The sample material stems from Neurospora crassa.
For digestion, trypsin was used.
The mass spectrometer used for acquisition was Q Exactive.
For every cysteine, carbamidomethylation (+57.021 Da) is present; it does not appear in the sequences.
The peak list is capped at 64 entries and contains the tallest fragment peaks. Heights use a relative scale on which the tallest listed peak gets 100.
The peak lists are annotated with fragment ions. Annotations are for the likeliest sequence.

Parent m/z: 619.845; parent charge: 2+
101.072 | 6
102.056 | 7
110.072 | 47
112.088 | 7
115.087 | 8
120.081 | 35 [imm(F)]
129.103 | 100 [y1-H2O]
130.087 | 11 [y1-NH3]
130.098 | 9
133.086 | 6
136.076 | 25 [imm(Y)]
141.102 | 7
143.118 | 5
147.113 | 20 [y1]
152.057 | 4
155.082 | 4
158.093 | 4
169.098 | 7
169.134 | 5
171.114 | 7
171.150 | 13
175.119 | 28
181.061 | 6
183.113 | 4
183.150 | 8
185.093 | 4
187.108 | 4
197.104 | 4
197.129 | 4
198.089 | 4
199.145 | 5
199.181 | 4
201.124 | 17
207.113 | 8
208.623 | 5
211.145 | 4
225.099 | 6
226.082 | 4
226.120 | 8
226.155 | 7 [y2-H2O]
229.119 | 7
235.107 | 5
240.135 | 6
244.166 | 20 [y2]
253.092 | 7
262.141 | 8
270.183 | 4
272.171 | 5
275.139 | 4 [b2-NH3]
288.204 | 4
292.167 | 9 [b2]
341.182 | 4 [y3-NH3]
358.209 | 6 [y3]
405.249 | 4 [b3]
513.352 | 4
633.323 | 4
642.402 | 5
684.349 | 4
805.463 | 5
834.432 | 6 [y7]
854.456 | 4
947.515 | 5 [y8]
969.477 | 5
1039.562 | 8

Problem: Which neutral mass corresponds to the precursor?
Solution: 1237.675 Da; that is (m/z − 1.00728) times 2.

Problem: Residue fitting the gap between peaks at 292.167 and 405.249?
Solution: Measured gap 113.082 versus residue mass 113.084: a match to leucine or isoleucine (L/I).

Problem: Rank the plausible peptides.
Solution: YKIDIFTNPK - almost certain

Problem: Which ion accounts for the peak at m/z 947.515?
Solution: m/z 947.515: y8, the last 8 residues (IDIFTNPK), charge 1+.

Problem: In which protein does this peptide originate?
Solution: Heat shock protein hsp88 (hsp88, O74225), residues 251 to 260.

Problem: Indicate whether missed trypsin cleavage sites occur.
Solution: The peptide has 1, after K2.